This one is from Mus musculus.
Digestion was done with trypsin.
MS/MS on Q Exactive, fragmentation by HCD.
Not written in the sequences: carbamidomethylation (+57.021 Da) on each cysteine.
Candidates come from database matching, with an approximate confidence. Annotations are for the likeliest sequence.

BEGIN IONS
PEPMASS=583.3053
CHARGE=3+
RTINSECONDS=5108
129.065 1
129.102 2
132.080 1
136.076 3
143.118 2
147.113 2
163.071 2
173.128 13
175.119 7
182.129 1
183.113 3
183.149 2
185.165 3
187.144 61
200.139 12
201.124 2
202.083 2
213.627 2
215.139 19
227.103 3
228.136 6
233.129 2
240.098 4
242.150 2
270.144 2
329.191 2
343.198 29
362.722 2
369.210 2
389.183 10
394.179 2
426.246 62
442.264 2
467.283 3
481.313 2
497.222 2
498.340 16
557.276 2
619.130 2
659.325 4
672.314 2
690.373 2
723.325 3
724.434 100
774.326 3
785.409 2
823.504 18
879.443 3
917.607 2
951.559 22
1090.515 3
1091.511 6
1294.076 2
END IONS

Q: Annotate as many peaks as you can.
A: y4 426.246, a2 187.144, b3 343.198, b2 215.139, y1 175.119, int HIMD 497.222, y6 672.314, y3 329.191, y4²⁺ 213.627

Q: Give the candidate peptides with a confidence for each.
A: TLQQQINHIMDPPGR
Confidence: 99%

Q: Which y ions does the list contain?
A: y1, y3, y4 and y6.